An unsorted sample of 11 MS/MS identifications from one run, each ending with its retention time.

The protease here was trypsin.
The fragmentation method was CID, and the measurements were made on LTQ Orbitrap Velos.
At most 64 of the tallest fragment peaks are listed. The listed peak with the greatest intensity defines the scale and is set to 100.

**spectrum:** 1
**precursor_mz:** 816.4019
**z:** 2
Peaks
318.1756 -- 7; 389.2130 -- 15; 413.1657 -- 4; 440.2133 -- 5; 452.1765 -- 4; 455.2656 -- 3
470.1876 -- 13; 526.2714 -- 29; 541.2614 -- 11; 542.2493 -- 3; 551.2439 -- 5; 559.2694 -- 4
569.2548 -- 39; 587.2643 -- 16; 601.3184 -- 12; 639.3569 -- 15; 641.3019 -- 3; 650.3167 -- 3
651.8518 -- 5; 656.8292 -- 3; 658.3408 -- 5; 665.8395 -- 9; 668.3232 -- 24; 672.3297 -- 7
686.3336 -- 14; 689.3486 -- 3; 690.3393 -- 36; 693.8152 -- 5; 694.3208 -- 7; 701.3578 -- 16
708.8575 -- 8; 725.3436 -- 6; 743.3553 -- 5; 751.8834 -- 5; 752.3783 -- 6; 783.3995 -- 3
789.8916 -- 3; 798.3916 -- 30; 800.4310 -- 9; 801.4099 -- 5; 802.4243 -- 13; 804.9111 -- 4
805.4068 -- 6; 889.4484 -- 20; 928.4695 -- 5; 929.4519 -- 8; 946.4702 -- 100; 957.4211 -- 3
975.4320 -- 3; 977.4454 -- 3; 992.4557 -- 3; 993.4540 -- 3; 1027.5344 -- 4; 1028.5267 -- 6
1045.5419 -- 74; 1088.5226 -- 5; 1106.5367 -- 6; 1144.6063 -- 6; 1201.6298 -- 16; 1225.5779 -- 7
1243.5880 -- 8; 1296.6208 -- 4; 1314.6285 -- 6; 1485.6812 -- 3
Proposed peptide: ETAEGVVGSYIHAGNK, probability 0.99
Peaks accounted for: 318.1756 y3; 389.2130 y4; 413.1657 b4-H2O; 470.1876 b5-H2O; 526.2714 y5; 559.2694 a6; 569.2548 b6-H2O; 587.2643 b6; 601.3184 y12 2+; 639.3569 y6; 656.8292 y13-H2O 2+; 658.3408 a7; 665.8395 y13 2+; 668.3232 b7-H2O; 686.3336 b7; 701.3578 y14 2+; 725.3436 b8-H2O; 743.3553 b8; 751.8834 y15 2+; 752.3783 y15 2+ iso1; 802.4243 y7; 889.4484 y8; 928.4695 y9-H2O; 929.4519 y9-NH3; 946.4702 y9; 975.4320 b10-H2O; 993.4540 b10; 1027.5344 y10-H2O; 1045.5419 y10; 1088.5226 b11-H2O; 1106.5367 b11; 1144.6063 y11; 1201.6298 y12; 1225.5779 b12-H2O; 1243.5880 b12; 1296.6208 b13-H2O; 1314.6285 b13; 1485.6812 b15
RT (min): 61.4

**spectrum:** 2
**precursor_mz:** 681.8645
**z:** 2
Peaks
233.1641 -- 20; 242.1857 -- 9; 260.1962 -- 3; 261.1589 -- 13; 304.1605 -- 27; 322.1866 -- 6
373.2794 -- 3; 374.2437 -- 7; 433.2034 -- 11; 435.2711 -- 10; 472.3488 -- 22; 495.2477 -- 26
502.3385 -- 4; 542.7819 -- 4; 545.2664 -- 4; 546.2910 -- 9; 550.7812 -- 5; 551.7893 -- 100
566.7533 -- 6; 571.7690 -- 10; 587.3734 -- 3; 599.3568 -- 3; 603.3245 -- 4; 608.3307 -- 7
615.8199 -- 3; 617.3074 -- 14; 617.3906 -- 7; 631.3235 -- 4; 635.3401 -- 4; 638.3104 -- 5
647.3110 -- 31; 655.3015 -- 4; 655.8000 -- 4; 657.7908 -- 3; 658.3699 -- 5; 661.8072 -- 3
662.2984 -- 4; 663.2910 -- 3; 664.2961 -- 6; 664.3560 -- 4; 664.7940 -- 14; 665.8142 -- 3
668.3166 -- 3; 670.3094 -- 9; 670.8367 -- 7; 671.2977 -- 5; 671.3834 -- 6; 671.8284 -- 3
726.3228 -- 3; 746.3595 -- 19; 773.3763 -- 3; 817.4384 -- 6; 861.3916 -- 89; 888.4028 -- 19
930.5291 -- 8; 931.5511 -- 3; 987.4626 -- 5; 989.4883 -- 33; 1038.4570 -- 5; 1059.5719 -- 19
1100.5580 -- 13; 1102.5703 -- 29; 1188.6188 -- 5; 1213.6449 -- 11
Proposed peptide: FILKDEAIEER, probability 0.99
Peaks accounted for: 233.1641 a2; 242.1857 int(LK); 261.1589 b2; 304.1605 y2; 374.2437 b3; 433.2034 y3; 495.2477 y8 2+; 502.3385 b4; 542.7819 y9-H2O 2+; 546.2910 y4; 551.7893 y9 2+; 599.3568 b5-H2O; 608.3307 y10 2+; 746.3595 y6; 817.4384 b7; 861.3916 y7; 930.5291 b8; 989.4883 y8; 1059.5719 b9; 1102.5703 y9; 1188.6188 b10
RT (min): 55.6

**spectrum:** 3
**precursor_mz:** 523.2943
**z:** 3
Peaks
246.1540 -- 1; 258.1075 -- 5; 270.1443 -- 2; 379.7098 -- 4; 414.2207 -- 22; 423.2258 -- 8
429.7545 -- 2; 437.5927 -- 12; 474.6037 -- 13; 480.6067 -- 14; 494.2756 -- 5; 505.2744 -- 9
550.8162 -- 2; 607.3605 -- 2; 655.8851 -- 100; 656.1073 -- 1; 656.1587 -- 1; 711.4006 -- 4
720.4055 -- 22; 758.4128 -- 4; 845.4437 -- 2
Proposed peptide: GAEPLLEIIKEEAR, probability 0.99
Peaks accounted for: 246.1540 y2; 258.1075 b3; 429.7545 y7 2+; 437.5927 y11 3+; 480.6067 y12 3+; 494.2756 y8 2+; 550.8162 y9 2+; 607.3605 y10 2+; 655.8851 y11 2+; 711.4006 y12-H2O 2+; 720.4055 y12 2+
RT (min): 81.5

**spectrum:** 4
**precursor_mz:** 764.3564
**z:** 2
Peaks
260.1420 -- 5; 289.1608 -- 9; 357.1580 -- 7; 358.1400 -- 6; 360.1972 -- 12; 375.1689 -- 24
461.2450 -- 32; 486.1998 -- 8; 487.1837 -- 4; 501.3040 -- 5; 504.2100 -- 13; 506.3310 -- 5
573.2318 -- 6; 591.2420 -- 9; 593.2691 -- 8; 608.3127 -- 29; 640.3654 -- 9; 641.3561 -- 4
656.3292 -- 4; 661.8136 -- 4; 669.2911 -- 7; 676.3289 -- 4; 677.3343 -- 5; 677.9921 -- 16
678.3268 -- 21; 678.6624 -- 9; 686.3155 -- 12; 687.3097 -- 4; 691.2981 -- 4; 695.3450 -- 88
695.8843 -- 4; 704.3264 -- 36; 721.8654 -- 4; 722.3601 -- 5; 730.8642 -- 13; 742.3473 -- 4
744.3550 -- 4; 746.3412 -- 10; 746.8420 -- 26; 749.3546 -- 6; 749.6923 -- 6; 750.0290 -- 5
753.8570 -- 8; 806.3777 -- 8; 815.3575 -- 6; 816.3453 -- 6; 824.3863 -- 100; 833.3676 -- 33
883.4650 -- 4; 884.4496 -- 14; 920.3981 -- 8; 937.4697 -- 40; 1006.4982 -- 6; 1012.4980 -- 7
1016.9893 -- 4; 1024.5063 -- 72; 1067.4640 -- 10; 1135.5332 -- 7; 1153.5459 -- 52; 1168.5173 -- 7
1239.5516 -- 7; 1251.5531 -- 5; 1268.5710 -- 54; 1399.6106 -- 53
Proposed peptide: KMDESIESFTAGGR, probability 0.99
Peaks accounted for: 260.1420 b2; 289.1608 y3; 357.1580 b3-H2O; 358.1400 b3-NH3; 360.1972 y4; 375.1689 b3; 461.2450 y5; 486.1998 b4-H2O; 487.1837 b4-NH3; 504.2100 b4; 573.2318 b5-H2O; 591.2420 b5; 608.3127 y6; 676.3289 a6; 677.3343 y7-H2O; 686.3155 b6-H2O; 691.2981 y13-H2O 2+; 695.3450 y7; 704.3264 b6; 806.3777 y8-H2O; 815.3575 b7-H2O; 816.3453 b7-NH3; 824.3863 y8; 833.3676 b7; 920.3981 b8; 937.4697 y9; 1006.4982 y10-H2O; 1024.5063 y10; 1067.4640 b9; 1135.5332 y11-H2O; 1153.5459 y11; 1168.5173 b10; 1239.5516 b11; 1251.5531 y12-NH3; 1268.5710 y12; 1399.6106 y13
RT (min): 55.9

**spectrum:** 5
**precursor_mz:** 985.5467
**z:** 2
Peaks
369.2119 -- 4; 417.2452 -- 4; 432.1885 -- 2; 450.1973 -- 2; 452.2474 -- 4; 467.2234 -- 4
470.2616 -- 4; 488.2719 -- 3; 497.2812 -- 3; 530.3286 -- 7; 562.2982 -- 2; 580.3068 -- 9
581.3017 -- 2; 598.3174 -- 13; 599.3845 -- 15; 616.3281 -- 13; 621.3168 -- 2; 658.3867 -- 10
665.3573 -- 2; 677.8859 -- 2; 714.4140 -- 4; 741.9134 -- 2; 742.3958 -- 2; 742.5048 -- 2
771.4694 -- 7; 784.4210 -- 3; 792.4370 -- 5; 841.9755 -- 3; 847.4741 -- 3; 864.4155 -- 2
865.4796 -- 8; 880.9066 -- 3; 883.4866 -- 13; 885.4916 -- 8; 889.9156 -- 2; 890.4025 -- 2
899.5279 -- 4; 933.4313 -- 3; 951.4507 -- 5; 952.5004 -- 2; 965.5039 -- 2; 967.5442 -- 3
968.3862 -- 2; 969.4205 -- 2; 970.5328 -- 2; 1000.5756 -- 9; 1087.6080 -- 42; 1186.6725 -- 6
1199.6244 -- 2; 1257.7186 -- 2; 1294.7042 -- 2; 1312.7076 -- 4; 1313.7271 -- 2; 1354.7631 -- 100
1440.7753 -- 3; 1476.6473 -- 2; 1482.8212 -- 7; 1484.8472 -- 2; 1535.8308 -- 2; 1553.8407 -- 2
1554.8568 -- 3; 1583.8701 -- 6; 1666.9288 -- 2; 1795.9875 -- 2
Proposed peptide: SLSVTQPAVSTQIQLLER, probability 0.99
Peaks accounted for: 369.2119 b4-H2O; 417.2452 y3; 470.2616 b5-H2O; 488.2719 b5; 530.3286 y4; 598.3174 b6-H2O; 616.3281 b6; 658.3867 y5; 677.8859 y12 2+; 741.9134 y13 2+; 771.4694 y6; 784.4210 b8; 792.4370 y14 2+; 841.9755 y15 2+; 865.4796 b9-H2O; 883.4866 b9; 885.4916 y16 2+; 899.5279 y7; 952.5004 b10-H2O; 1000.5756 y8; 1087.6080 y9; 1186.6725 y10; 1199.6244 b12; 1257.7186 y11; 1294.7042 b13-H2O; 1312.7076 b13; 1354.7631 y12; 1440.7753 b14; 1482.8212 y13; 1535.8308 b15-H2O; 1553.8407 b15; 1554.8568 b15 iso1; 1583.8701 y14; 1666.9288 b16; 1795.9875 b17
RT (min): 75.6

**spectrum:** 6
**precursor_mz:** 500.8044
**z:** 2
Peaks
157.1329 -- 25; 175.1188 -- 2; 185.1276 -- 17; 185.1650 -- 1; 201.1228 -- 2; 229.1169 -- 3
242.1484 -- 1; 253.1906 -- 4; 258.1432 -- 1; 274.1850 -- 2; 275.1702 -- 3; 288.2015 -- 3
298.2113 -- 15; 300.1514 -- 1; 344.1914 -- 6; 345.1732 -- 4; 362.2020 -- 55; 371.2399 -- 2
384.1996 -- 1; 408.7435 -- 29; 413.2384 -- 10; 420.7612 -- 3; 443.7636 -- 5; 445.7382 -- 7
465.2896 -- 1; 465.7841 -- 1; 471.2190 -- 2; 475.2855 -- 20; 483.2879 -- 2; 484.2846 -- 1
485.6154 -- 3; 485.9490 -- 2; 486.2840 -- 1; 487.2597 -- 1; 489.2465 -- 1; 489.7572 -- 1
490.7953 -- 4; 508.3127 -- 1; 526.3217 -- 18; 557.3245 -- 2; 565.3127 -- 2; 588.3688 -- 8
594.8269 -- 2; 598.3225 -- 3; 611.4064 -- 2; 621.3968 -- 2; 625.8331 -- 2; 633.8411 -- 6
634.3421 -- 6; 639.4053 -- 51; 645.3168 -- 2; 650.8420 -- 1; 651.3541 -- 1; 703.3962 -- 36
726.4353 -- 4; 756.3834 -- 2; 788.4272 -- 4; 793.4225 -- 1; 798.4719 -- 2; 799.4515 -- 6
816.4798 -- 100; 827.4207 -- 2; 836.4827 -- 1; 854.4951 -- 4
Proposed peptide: AILDLISQK, probability 0.99
Peaks accounted for: 157.1329 a2; 185.1276 b2; 201.1228 int(IS); 229.1169 int(LD); 258.1432 y2-NH3; 275.1702 y2; 298.2113 b3; 344.1914 y3-H2O; 345.1732 y3-NH3; 362.2020 y3; 408.7435 y7 2+; 413.2384 b4; 465.2896 y8 2+; 475.2855 y4; 508.3127 b5-H2O; 526.3217 b5; 588.3688 y5; 611.4064 a6; 621.3968 b6-H2O; 639.4053 b6; 703.3962 y6; 726.4353 b7; 798.4719 y7-H2O; 799.4515 y7-NH3; 816.4798 y7; 836.4827 b8-H2O; 854.4951 b8
RT (min): 70.9

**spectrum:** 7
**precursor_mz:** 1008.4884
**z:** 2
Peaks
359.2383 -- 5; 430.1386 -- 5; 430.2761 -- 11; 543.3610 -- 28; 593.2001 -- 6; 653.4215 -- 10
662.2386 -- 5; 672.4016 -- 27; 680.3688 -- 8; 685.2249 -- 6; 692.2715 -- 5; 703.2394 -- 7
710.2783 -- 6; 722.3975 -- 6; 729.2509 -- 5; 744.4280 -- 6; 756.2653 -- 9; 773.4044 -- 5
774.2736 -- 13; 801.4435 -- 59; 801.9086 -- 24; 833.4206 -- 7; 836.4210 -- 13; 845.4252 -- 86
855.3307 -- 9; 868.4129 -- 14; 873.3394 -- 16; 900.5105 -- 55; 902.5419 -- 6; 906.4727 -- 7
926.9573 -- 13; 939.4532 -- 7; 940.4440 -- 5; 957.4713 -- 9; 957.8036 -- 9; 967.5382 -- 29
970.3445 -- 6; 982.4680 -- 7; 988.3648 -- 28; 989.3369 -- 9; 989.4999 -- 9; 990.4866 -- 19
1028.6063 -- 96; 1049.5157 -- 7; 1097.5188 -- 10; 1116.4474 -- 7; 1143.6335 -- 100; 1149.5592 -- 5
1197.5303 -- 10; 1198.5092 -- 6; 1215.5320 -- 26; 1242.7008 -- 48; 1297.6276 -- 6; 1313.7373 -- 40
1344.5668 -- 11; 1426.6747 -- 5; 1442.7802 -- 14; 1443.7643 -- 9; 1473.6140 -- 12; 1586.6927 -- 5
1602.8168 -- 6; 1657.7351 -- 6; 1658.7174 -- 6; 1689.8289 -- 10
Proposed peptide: YYSGCEAVDKVEELAIAR, probability 0.99
Peaks accounted for: 359.2383 y3; 430.2761 y4; 543.3610 y5; 672.4016 y6; 685.2249 b6-H2O; 703.2394 b6; 756.2653 b7-H2O; 773.4044 y14 2+; 774.2736 b7; 801.4435 y7; 801.9086 y15 2+; 836.4210 y16-H2O 2+; 845.4252 y16 2+; 855.3307 b8-H2O; 873.3394 b8; 900.5105 y8; 926.9573 y17 2+; 988.3648 b9; 1028.6063 y9; 1143.6335 y10; 1197.5303 b11-H2O; 1198.5092 b11-NH3; 1215.5320 b11; 1242.7008 y11; 1313.7373 y12; 1344.5668 b12; 1442.7802 y13; 1473.6140 b13; 1586.6927 b14; 1602.8168 y15; 1657.7351 b15; 1689.8289 y16
RT (min): 79.7

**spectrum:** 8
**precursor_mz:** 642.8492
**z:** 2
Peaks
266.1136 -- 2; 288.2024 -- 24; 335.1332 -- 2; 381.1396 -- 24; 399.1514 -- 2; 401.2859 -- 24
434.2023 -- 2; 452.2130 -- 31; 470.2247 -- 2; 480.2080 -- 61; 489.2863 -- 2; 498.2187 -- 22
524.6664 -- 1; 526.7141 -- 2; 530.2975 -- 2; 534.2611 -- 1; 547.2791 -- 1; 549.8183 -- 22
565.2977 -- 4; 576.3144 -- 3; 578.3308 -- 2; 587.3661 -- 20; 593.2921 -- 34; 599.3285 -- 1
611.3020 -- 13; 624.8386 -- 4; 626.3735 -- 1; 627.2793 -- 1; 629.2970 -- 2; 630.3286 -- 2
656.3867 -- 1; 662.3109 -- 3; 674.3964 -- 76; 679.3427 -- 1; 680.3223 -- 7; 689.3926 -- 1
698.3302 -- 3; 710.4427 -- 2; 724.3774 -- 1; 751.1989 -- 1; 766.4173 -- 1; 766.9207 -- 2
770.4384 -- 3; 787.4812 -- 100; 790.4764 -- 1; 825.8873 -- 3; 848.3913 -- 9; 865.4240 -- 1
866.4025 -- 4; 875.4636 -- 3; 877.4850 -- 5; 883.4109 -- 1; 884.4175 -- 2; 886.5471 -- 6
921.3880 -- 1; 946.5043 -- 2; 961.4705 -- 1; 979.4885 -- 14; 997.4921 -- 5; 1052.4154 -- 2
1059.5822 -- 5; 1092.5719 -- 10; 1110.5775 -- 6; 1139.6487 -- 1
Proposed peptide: EGPDVISWLIR, probability 0.99
Peaks accounted for: 266.1136 b3-H2O; 288.2024 y2; 381.1396 b4-H2O; 399.1514 b4; 401.2859 y3; 470.2247 a5; 480.2080 b5-H2O; 498.2187 b5; 549.8183 y9 2+; 578.3308 y10 2+; 587.3661 y4; 593.2921 b6-H2O; 611.3020 b6; 656.3867 y5-H2O; 674.3964 y5; 680.3223 b7-H2O; 698.3302 b7; 787.4812 y6; 866.4025 b8-H2O; 884.4175 b8; 886.5471 y7; 979.4885 b9-H2O; 997.4921 b9; 1092.5719 b10-H2O; 1110.5775 b10
RT (min): 95.9

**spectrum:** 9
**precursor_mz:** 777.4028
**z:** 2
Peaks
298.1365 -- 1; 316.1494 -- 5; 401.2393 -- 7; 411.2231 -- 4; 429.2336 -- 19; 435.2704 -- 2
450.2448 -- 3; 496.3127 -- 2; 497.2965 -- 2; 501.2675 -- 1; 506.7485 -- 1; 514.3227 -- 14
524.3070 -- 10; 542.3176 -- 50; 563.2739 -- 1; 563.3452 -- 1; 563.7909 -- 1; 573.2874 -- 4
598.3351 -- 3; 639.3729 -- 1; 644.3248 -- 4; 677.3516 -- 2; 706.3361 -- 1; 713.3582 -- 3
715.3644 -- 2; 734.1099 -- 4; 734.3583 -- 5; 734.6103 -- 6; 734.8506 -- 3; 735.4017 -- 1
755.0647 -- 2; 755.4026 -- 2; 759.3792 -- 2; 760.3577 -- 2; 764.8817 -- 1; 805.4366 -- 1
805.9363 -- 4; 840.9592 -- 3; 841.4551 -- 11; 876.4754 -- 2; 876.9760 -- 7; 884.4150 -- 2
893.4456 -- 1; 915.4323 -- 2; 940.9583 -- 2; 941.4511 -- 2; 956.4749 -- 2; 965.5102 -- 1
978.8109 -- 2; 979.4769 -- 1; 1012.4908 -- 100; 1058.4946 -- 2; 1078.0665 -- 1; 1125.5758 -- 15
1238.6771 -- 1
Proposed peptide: LSDILPMADYFLR, probability 0.99
Peaks accounted for: 298.1365 b3-H2O; 316.1494 b3; 401.2393 a4; 411.2231 b4-H2O; 429.2336 b4; 435.2704 y3; 506.7485 y8 2+; 514.3227 a5; 524.3070 b5-H2O; 542.3176 b5; 598.3351 y4; 639.3729 b6; 677.3516 y11 2+; 713.3582 y5; 841.4551 b8; 915.4323 y7; 956.4749 b9; 1012.4908 y8; 1125.5758 y9
RT (min): 101.9

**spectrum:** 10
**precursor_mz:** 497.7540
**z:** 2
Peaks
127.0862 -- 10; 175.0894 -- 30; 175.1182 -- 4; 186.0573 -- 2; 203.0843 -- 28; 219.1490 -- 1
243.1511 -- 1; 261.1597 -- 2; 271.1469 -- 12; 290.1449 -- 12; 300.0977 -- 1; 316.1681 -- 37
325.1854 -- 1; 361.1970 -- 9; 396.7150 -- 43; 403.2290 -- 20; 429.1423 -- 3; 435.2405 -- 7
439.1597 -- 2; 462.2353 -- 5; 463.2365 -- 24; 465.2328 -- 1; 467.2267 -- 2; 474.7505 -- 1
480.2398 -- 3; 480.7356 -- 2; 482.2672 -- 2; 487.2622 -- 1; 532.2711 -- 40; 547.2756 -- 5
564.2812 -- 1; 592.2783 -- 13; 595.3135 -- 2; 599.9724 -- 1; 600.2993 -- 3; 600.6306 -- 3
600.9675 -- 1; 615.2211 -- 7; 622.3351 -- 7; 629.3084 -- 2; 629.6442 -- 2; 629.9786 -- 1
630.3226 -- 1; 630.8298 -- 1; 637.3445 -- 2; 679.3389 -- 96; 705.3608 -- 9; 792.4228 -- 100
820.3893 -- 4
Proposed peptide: AMLFEIDR, probability 0.99
Peaks accounted for: 175.0894 a2; 175.1182 y1; 203.0843 b2; 261.1597 int(LF); 290.1449 y2; 316.1681 b3; 396.7150 y6 2+; 403.2290 y3; 435.2405 a4; 462.2353 y7 2+; 463.2365 b4; 532.2711 y4; 564.2812 a5; 592.2783 b5; 679.3389 y5; 705.3608 b6; 792.4228 y6; 820.3893 b7
RT (min): 69.1

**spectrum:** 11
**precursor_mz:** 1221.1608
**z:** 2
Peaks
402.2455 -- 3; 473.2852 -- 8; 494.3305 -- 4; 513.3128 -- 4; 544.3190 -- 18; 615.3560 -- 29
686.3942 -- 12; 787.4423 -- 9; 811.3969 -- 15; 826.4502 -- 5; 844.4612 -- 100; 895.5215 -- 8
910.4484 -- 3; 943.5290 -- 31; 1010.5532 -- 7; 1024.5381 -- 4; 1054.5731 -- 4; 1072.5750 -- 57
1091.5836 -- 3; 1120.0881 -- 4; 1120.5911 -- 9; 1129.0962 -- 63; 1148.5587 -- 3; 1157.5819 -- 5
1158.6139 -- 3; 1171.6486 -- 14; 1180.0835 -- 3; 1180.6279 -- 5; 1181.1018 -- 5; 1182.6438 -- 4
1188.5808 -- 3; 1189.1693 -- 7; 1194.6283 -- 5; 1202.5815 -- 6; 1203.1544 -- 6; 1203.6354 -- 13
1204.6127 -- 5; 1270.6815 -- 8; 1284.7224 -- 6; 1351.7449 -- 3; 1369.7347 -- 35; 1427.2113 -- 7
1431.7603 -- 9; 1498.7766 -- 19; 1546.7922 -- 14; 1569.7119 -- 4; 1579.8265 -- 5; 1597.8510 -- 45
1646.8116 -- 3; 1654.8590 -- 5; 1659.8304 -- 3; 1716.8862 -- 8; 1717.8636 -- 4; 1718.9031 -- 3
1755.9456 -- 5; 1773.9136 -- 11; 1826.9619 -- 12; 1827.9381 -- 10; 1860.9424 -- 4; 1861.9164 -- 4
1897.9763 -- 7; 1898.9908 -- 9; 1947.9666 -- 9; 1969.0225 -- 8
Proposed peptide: IAPLVSSGGLDM(+15.99)LVEVGTAAAAINR, probability 0.90
Peaks accounted for: 402.2455 y3; 473.2852 y4; 494.3305 b5; 544.3190 y5; 615.3560 y6; 686.3942 y7; 787.4423 y8; 826.4502 y9-H2O; 844.4612 y9; 895.5215 b10; 943.5290 y10; 1010.5532 b11; 1054.5731 y11-H2O; 1072.5750 y11; 1120.0881 y23-H2O 2+; 1120.5911 y23-NH3 2+; 1129.0962 y23 2+; 1157.5819 b12; 1171.6486 y12; 1270.6815 b13; 1284.7224 y13; 1351.7449 b14-H2O; 1369.7347 b14; 1431.7603 y14; 1498.7766 b15; 1546.7922 y15; 1579.8265 b16-H2O; 1597.8510 b16; 1654.8590 b17; 1716.8862 y17; 1773.9136 y18; 1826.9619 b19; 1860.9424 y19; 1897.9763 b20; 1898.9908 b20 iso1; 1947.9666 y20; 1969.0225 b21
RT (min): 98.5